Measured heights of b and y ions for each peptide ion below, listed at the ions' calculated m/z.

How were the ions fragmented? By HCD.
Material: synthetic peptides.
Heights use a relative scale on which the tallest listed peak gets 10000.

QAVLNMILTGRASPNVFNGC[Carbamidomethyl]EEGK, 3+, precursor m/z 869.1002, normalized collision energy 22
peak(147.113, 322) [y1]
peak(200.103, 3721) [b2]
peak(204.134, 714) [y2]
peak(299.171, 5200) [b3]
peak(412.255, 1528) [b4]
peak(470.695, 392) [y8 2+]
peak(526.298, 596) [b5]
peak(625.777, 3093) [y11 2+]
peak(657.339, 865) [b6]
peak(669.293, 370) [y12 2+]
peak(678.377, 811) [b13 2+]
peak(679.272, 599) [y6]
peak(793.315, 611) [y7]
peak(811.373, 3770) [y15 2+]
peak(861.897, 5630) [y16 2+]
peak(918.439, 10000) [y17 2+]
peak(940.383, 1787) [y8]
peak(974.981, 6387) [y18 2+]
peak(1040.501, 4827) [y19 2+]
peak(1097.523, 6099) [y20 2+]
peak(1154.065, 5493) [y21 2+]
peak(1203.599, 3374) [y22 2+]
peak(1250.547, 1588) [y11]

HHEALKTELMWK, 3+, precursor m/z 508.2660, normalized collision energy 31
peak(138.066, 564) [b2 2+]
peak(147.113, 7891) [y1]
peak(202.587, 405) [b3 2+]
peak(238.106, 951) [b4 2+]
peak(275.125, 8423) [b2]
peak(333.192, 8765) [y2]
peak(358.696, 778) [b6 2+]
peak(404.168, 2023) [b3]
peak(409.219, 2170) [b7 2+]
peak(464.233, 3115) [y3]
peak(468.255, 1801) [y7 2+]
peak(473.741, 1410) [b8 2+]
peak(475.205, 7075) [b4]
peak(524.797, 429) [y8 2+]
peak(530.283, 1719) [b9 2+]
peak(577.317, 5054) [y4]
peak(588.289, 10000) [b5]
peak(595.803, 1710) [b10 2+]
peak(624.836, 2603) [y10 2+]
peak(688.843, 447) [b11 2+]
peak(693.366, 6133) [y11 2+]
peak(706.359, 3433) [y5]
peak(716.384, 2385) [b6]
peak(807.407, 9116) [y6]
peak(935.502, 2070) [y7]
peak(1059.558, 448) [b9]
peak(1119.623, 626) [y9]

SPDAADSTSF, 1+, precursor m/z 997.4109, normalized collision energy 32
peak(166.086, 321) [y1]
peak(185.092, 2424) [b2]
peak(253.118, 1132) [y2]
peak(300.119, 10000) [b3]
peak(354.166, 323) [y3]
peak(371.156, 9023) [b4]
peak(442.193, 6021) [b5]
peak(556.225, 165) [y5]
peak(557.220, 8091) [b6]
peak(627.262, 164) [y6]
peak(644.252, 1970) [b7]
peak(745.300, 417) [b8]
peak(910.379, 466) [y9]

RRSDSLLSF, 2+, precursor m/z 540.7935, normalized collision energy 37
peak(166.086, 4060) [y1]
peak(253.118, 4678) [y2]
peak(258.138, 10000) [b4 2+]
peak(301.654, 4407) [b5 2+]
peak(313.210, 654) [b2]
peak(358.196, 4705) [b6 2+]
peak(366.202, 230) [y3]
peak(400.242, 193) [b3]
peak(414.738, 5107) [b7 2+]
peak(458.254, 2703) [b8 2+]
peak(515.268, 1193) [b4]
peak(566.318, 106) [y5]
peak(602.300, 362) [b5]
peak(681.345, 244) [y6]
peak(715.385, 1694) [b6]
peak(828.469, 826) [b7]
peak(915.501, 139) [b8]
peak(924.479, 154) [y8]

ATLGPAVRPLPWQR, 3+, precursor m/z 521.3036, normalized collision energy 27
peak(173.092, 1517) [b2]
peak(175.119, 135) [y1]
peak(286.176, 63) [b3]
peak(293.658, 60) [y4 2+]
peak(343.198, 377) [b4]
peak(476.777, 88) [y7 2+]
peak(489.257, 67) [y3]
peak(526.312, 185) [y8 2+]
peak(561.830, 284) [y9 2+]
peak(586.310, 177) [y4]
peak(610.356, 4573) [b7]
peak(610.357, 4573) [y10 2+]
peak(638.867, 10000) [y11 2+]
peak(695.409, 8511) [y12 2+]
peak(745.933, 586) [y13 2+]
peak(796.446, 171) [y6]